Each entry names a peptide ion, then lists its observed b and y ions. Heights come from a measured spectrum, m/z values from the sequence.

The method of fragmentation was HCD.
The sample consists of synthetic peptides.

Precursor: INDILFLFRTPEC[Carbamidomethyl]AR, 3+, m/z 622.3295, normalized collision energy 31
ion 175.119: 4 y1
ion 228.134: 16 b2
ion 343.161: 31 b3
ion 406.187: 4 y3
ion 445.219: 3 y7^2
ion 456.245: 5 b4
ion 518.753: 11 y8^2
ion 575.295: 16 y9^2
ion 632.282: 5 y5
ion 648.830: 55 y10^2
ion 705.372: 100 y11^2
ion 733.330: 4 y6
ion 761.914: 37 y12^2
ion 819.427: 93 y13^2
ion 876.448: 92 y14^2

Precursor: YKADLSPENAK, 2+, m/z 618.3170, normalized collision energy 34
ion 147.113: 13 y1
ion 218.150: 10 y2
ion 292.166: 33 b2
ion 332.193: 25 y3
ion 363.203: 16 b3
ion 461.235: 4 y4
ion 478.230: 8 b4
ion 536.785: 35 y10^2
ion 558.288: 87 y5
ion 591.314: 4 b5
ion 645.320: 40 y6
ion 678.346: 5 b6
ion 758.404: 30 y7
ion 873.431: 34 y8
ion 904.441: 3 b8
ion 944.468: 100 y9
ion 1018.484: 2 b9
ion 1072.563: 3 y10
ion 1089.521: 1 b10

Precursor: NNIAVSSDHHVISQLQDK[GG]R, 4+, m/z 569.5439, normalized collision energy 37
ion 175.119: 21 y1
ion 229.093: 100 b2
ion 342.177: 36 b3
ion 413.214: 4 b4
ion 417.257: 100 y2
ion 532.284: 56 y3
ion 660.342: 76 y4
ion 669.368: 12 y10^2
ion 737.897: 18 y11^2
ion 773.426: 52 y5
ion 838.927: 4 y13^2
ion 882.443: 31 y14^2
ion 901.485: 13 y6
ion 931.977: 8 y15^2
ion 967.496: 8 y16^2
ion 988.517: 47 y7
ion 1101.601: 36 y8
ion 1200.670: 25 y9

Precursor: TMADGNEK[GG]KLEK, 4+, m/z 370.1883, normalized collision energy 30
ion 147.113: 93 y1
ion 233.095: 48 b2
ion 276.155: 51 y2
ion 304.133: 5 b3
ion 380.240: 12 y5^2
ion 389.239: 58 y3
ion 444.761: 9 y6^2
ion 501.783: 100 y7^2
ion 517.334: 40 y4
ion 530.293: 86 y8^2
ion 587.807: 80 y9^2
ion 623.325: 33 y10^2
ion 759.472: 26 y5
ion 888.515: 19 y6
ion 1002.558: 9 y7

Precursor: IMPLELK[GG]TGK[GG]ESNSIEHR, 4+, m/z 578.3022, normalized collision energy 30
ion 175.119: 9 y1
ion 245.132: 13 b2
ion 312.178: 15 y2
ion 342.185: 2 b3
ion 421.709: 3 y7^2
ion 441.220: 25 y3
ion 457.892: 3 y11^3
ion 486.231: 3 y8^2
ion 538.605: 4 y12^3
ion 554.305: 9 y4
ion 576.299: 3 y13^3
ion 584.311: 5 b5
ion 607.300: 6 y9^2
ion 619.313: 5 y14^3
ion 635.810: 12 y10^2
ion 641.337: 11 y5
ion 657.008: 7 y15^3
ion 686.334: 25 y11^2
ion 689.359: 100 y16^3
ion 697.395: 5 b6
ion 733.039: 5 y17^3
ion 755.379: 9 y6
ion 807.403: 17 y12^2
ion 842.411: 15 y7
ion 863.945: 15 y13^2
ion 928.466: 31 y14^2
ion 971.454: 9 y8
ion 985.008: 15 y15^2
ion 1033.535: 2 y16^2

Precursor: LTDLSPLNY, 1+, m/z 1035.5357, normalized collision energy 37
ion 182.081: 21 y1
ion 215.139: 28 b2
ion 296.124: 100 y2
ion 330.166: 99 b3
ion 409.208: 18 y3
ion 443.250: 9 b4
ion 506.261: 46 y4
ion 530.282: 10 b5
ion 593.293: 4 y5
ion 627.335: 7 b6
ion 740.419: 2 b7

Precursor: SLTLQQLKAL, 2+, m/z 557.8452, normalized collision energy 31
ion 132.102: 40 y1
ion 201.123: 100 b2
ion 203.139: 48 y2
ion 302.171: 61 b3
ion 331.234: 68 y3
ion 444.318: 24 y4
ion 572.377: 26 y5
ion 700.435: 48 y6
ion 784.456: 32 b7
ion 813.519: 36 y7
ion 914.567: 87 y8
ion 983.588: 16 b9

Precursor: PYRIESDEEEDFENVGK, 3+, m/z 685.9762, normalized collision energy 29
ion 147.113: 26 y1
ion 204.134: 71 y2
ion 261.123: 4 b2
ion 303.203: 23 y3
ion 330.179: 13 b5^2
ion 347.182: 5 y6^2
ion 373.695: 5 b6^2
ion 417.246: 45 y4
ion 431.209: 95 b7^2
ion 495.730: 43 b8^2
ion 530.309: 6 b4
ion 546.288: 50 y5
ion 560.251: 66 b9^2
ion 624.773: 13 b10^2
ion 659.351: 36 b5
ion 682.286: 31 b11^2
ion 693.357: 63 y6
ion 746.383: 20 b6
ion 808.384: 100 y7
ion 861.410: 80 b7
ion 937.426: 65 y8
ion 979.934: 11 y16^2
ion 990.453: 75 b8
ion 1066.469: 26 y9
ion 1119.495: 44 b9
ion 1248.538: 5 b10
ion 1363.565: 14 b11

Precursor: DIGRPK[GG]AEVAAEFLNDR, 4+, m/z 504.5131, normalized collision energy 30
ion 175.119: 23 y1
ion 229.118: 16 b2
ion 259.140: 6 y4^2
ion 290.146: 10 y2
ion 332.674: 9 y5^2
ion 404.189: 100 y3
ion 426.738: 5 b7^2
ion 442.241: 18 b4
ion 491.259: 7 b8^2
ion 517.273: 80 y4
ion 517.767: 2 y9^2
ion 540.793: 9 b9^2
ion 576.312: 18 b10^2
ion 577.304: 5 y14^3
ion 611.831: 18 b11^2
ion 664.341: 67 y5
ion 676.352: 20 b12^2
ion 749.886: 4 b13^2
ion 781.432: 6 b6
ion 793.384: 15 y6
ion 852.469: 11 b7
ion 864.421: 11 y7
ion 935.458: 8 y8
ion 981.511: 7 b8
ion 1080.580: 4 b9
ion 1151.617: 3 b10